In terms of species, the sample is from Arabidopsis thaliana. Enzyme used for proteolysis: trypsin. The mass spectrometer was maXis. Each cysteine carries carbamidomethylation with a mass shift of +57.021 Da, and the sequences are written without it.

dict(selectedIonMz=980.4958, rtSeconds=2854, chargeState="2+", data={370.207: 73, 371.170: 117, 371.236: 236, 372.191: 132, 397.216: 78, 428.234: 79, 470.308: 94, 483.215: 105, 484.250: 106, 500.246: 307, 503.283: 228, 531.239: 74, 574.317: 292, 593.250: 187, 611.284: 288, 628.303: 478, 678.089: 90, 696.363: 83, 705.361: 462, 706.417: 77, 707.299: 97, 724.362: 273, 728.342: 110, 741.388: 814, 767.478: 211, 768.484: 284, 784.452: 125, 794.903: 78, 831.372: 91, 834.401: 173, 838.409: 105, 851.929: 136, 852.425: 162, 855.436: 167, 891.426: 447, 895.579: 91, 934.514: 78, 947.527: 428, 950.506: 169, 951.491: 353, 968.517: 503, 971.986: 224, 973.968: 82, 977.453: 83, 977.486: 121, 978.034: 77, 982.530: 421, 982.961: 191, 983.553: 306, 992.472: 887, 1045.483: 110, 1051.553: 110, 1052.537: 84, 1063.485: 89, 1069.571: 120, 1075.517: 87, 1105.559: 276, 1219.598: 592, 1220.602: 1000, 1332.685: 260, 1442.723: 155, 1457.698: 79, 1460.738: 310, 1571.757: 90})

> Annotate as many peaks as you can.
503.28 is y4+; 574.32 is y5+ +A; 705.36 is y6+ +M; 834.40 is y7+ +E; 891.43 is y8+ +G; 992.47 is y9+ +T; 1105.56 is y10+ +I; 1219.60 is y11+ +N; 1332.69 is y12+ +I; 1460.74 is y13+ +Q; 794.90 is y14++ +Q; 851.93 is y15++ +N; 372.19 is b4+; 500.25 is b5+ +Q; 628.30 is b6+ +Q; 741.39 is b7+ +I; 855.44 is b8+ +N; 968.52 is b9+ +I; 1069.57 is b10+ +T; 1457.70 is b14+; 1571.76 is b15+ +N; 371.24 is y3-H2O+; 1442.72 is y13-H2O+; 483.22 is b5-NH3+; 611.28 is b6-NH3+; 724.36 is b7-NH3+; 838.41 is b8-NH3+; 950.51 is b9-H2O+; 951.49 is b9-NH3+; 1051.55 is b10-H2O+; 1052.54 is b10-NH3+; 971.99 is p-NH3++; 370.21 is internal-QQI; 371.17 is internal-NQQ; 484.25 is internal-INQQ; 852.43 is y15++ M+1

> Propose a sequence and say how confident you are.
SGINQQINITGEMANEIK
Estimated probability: 0.99
Apparently also in the isolation window: M(+15.99)MLTVDENLKPLSVPVR [z=2] - 470.31 is y4+; 767.48 is y7+; 895.58 is y8+; 1063.49 is b9+